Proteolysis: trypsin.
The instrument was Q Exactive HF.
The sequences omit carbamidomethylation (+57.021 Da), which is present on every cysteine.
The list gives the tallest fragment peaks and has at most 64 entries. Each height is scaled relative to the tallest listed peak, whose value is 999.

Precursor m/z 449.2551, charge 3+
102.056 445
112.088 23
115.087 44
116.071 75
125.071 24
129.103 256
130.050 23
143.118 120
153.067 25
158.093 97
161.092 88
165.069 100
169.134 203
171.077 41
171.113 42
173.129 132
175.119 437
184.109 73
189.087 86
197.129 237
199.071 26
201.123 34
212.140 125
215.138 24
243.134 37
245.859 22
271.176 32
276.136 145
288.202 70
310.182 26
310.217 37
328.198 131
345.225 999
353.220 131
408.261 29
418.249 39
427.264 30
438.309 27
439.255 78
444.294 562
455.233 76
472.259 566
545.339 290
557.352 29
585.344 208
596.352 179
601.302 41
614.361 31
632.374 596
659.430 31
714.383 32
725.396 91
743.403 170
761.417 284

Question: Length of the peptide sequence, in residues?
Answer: It has 12 residues.

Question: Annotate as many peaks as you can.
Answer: imm. E (102.056), imm. R-17 (112.088), int(GI-28) (143.118), y_1-17 (158.093), int(ST-28) (161.092), int(PV-28) (169.134), int(ST-18) (171.077), int(GI) (171.113), int(TV-28) (173.129), y_1 (175.119), int(ST) (189.087), int(PV) (197.129), int(TV) (201.123), b_2-64 (212.140), int(IE-28) (215.138), int(IE) (243.134), y_2-17 (271.176), b_2 (276.136), y_2 (288.202), y_3-17 (328.198), y_3 (345.225), b_4-64 (408.261), y_4-17 (427.264), int(KPVI) (438.309), int(PVIE) (439.255), y_4 (444.294), b_4-17 (455.233), b_4 (472.259), y_5 (545.339), a_5 (557.352), b_5 (585.344), y_6-18 (614.361), y_6 (632.374), b_6 (714.383), y_7-18 (743.403), y_7 (761.417)

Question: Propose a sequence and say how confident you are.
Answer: M[Oxidation]KPVIESTVGIR
Chance of being right: 98%

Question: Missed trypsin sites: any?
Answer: None present.

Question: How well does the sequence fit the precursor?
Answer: By calculation the m/z is 449.2551, which means an error of 0.0 ppm.

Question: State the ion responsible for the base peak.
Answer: The peak at m/z 345.225 belongs to y_3, i.e. the last 3 residues (GIR), charge 1+.